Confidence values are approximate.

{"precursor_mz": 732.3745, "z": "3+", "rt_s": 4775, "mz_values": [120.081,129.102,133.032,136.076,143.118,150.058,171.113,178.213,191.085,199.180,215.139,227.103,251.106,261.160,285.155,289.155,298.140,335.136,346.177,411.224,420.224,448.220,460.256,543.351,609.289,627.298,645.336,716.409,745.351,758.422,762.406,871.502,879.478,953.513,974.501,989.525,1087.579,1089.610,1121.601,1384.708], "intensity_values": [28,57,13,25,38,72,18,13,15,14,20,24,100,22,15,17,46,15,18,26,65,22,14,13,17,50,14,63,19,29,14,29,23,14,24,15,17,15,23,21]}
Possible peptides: {"GLGGYPEAITDPAYKGQILTM": "probable, 90%"}
Elemental formula: C99H155N23O31S; Theoretical neutral mass: 2194.0980 Da; Explained intensity: 53%; Cleavages seen: 8 of 20; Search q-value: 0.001; Species: Homo sapiens
Fragment matches: 150.058 is y_1 +M, 251.106 is y_2 +T, 953.513 is y_8, 1121.601 is y_10 +PA, 171.113 is b_2 +GL, 285.155 is b_4 +GG, 448.220 is b_5 +Y, 745.351 is b_8 +PEA, 346.177 is y_3-H2O, 143.118 is a_2, 420.224 is a_5, 298.140 is int. PEA, 411.224 is int. PEAI, 460.256 is int. PAYK, 627.298 is int. PEAITD, 645.336 is int. PAYKGQ, 136.076 is immonium Y

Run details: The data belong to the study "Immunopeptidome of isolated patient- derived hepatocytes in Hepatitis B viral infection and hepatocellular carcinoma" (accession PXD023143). Sampled organism(s): Homo sapiens. Sample details: extract: HLA-I bound peptides (immunoprecipitation). Protease: none. Run on Orbitrap Fusion Lumos, fragmented with HCD.